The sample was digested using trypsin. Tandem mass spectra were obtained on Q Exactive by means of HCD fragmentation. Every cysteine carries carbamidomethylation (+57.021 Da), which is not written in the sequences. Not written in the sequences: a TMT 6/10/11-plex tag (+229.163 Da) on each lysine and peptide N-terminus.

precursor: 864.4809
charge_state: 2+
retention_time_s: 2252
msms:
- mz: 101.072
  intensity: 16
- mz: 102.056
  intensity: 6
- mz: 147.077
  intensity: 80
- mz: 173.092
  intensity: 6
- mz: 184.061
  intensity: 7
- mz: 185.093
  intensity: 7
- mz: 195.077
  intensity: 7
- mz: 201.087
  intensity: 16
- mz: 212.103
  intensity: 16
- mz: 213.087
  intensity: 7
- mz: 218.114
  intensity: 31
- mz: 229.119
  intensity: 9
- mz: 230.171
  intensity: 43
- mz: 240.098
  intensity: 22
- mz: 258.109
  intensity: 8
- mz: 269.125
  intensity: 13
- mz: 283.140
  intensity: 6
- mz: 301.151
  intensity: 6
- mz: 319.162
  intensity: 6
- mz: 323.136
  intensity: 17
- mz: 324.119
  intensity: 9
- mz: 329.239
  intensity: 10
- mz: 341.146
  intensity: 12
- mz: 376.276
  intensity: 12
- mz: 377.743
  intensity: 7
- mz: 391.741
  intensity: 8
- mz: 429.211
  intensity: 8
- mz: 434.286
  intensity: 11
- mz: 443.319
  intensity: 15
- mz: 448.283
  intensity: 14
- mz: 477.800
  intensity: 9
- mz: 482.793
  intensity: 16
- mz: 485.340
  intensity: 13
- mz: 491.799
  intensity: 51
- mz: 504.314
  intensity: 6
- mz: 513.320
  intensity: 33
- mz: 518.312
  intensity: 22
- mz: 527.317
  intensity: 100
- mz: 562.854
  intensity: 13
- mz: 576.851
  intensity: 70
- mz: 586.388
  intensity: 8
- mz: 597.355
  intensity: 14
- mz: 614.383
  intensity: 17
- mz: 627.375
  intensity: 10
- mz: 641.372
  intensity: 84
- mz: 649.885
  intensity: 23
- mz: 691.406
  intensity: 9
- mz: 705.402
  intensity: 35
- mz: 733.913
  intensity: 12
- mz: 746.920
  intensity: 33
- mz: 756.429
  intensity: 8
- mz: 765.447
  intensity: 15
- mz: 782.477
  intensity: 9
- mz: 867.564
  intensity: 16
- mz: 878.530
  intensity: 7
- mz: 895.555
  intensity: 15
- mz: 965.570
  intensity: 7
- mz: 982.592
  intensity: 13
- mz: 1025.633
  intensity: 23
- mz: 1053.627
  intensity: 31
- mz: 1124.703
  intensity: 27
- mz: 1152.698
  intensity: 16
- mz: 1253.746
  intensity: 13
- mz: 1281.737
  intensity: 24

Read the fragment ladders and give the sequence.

Charge 2+ and m/z 864.4809 put the neutral mass of the precursor at 1726.947 Da.

y ladder from the C-terminus, baseline water + proton = 19.018:
y1 147.077: +128.059 = Q
y2 218.114: +71.037 = A
y3 319.162: +101.048 = T
Taking the last y ion from MH+ leaves 1408.79 = a stretch that the mass alone does not identify

b ions: N-terminus first, starting mass one proton (1.007):
b1 329.239: +328.232 = V with the terminal +229.16
b2 485.340: +156.101 = R
b3 614.383: +129.043 = E
b5 782.477: +168.094 = maybe A + P; order not shown
b6 895.555: +113.078 = L/I
b7 982.592: +87.037 = S
b8 1053.627: +71.035 = A
b9 1152.698: +99.071 = V
b10 1281.737: +129.039 = E

Across the two ladders, b 1281.737 to the complement of y 319.162: 128.06 = Q

Combined: VRE[gap 168.094]LSAVEQTAQ. These steps give only the mass of each gap. Each L may be isoleucine.

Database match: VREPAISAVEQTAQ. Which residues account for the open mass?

PA accounts for the 168.094 gap (calc. 168.090).
Its calculated mass is 1726.942 Da, and the precursor gives 1726.947.

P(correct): 99%
Fragment matches: [(101.072, "Imm-Q"), (102.056, "Imm-E"), (147.077, "y1"), (173.092, "internal TA"), (201.087, "y2-NH3"), (218.114, "y2"), (229.119, "internal VE"), (230.171, "cleaved tag"), (240.098, "internal EQ-H2O"), (258.109, "internal EQ"), (301.151, "y3-H2O"), (319.162, "y3"), (329.239, "b1"), (429.211, "y4-H2O"), (482.793, "b7-H2O++"), (485.340, "b2"), (491.799, "b7++"), (518.312, "b8-H2O++"), (527.317, "b8++"), (576.851, "b9++"), (586.388, "a3"), (597.355, "b3-NH3"), (614.383, "b3"), (641.372, "b10++"), (705.402, "b11++"), (746.920, "b12-H2O++"), (765.447, "b5-NH3"), (782.477, "b5"), (867.564, "a6"), (878.530, "b6-NH3"), (895.555, "b6"), (965.570, "b7-NH3"), (982.592, "b7"), (1025.633, "a8"), (1053.627, "b8"), (1124.703, "a9"), (1152.698, "b9"), (1253.746, "a10"), (1281.737, "b10")]